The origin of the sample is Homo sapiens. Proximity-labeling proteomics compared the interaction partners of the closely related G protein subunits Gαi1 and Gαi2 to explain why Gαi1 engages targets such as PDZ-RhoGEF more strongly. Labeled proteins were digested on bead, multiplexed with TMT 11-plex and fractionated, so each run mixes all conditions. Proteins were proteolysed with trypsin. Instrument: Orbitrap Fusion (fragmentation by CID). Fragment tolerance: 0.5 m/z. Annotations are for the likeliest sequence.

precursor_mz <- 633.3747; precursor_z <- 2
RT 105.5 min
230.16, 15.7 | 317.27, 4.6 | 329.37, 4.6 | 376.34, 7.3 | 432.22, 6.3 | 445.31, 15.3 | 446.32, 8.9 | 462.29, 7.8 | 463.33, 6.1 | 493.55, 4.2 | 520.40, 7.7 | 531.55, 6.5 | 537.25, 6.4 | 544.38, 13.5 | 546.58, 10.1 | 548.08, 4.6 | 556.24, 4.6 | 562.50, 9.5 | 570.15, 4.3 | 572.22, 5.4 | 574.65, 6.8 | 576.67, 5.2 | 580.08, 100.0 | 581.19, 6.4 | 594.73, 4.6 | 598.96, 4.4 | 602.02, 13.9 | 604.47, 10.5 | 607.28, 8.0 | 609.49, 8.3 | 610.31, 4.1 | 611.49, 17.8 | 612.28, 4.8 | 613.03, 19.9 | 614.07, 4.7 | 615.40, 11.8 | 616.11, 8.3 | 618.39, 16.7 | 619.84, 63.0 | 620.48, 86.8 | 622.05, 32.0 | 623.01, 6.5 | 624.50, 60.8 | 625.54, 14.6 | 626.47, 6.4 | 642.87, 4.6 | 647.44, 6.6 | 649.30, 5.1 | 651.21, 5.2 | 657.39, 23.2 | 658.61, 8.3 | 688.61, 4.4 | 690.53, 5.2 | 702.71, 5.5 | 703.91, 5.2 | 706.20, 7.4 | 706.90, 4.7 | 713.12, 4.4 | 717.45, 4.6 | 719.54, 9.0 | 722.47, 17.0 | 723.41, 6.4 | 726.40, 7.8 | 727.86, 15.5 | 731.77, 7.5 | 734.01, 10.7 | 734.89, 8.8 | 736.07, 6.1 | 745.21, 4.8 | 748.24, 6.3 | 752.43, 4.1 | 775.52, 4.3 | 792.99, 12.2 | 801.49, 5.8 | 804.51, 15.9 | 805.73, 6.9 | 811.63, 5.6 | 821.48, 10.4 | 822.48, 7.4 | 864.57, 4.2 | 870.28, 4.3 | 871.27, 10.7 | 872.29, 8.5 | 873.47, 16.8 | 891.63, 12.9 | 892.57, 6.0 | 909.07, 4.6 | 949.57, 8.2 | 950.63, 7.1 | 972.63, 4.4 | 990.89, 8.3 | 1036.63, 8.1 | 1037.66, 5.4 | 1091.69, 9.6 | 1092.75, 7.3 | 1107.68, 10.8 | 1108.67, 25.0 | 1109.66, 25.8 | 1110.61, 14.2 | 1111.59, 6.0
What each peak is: 462.29 is y4, 609.49 is y5 +F, 722.47 is y6 +L, 821.48 is y7 +V, 949.57 is y8 +Q, 317.27 is b1 +[TMT6plex]-S, 445.31 is b2 +Q, 544.38 is b3 +V, 657.39 is b4 +L, 804.51 is b5 +F, 891.63 is b6 +S, 1091.69 is b8 +VT, 873.47 is b6-H2O, 972.63 is b7-H2O, 624.50 is parent-H2O^2+, 610.31 is y5 M+1, 723.41 is y6 M+1, 892.57 is b6 M+1, 1092.75 is b8 M+1
Likeliest peptide: [TMT6plex]-SQVLFSVTR
Confidence in the match: 0.99
Not ruled out: none found
Molecular formula: C54[13C]4H97N14[15N]O16
Share of listed intensity explained: 22%
From protein: Chondroitin sulfate proteoglycan 4 (CSPG4, Q6UVK1)
Taxon: Homo sapiens
Precursor neutral mass: 1264.735 Da
Order not fixed by the main ion series: V7-T8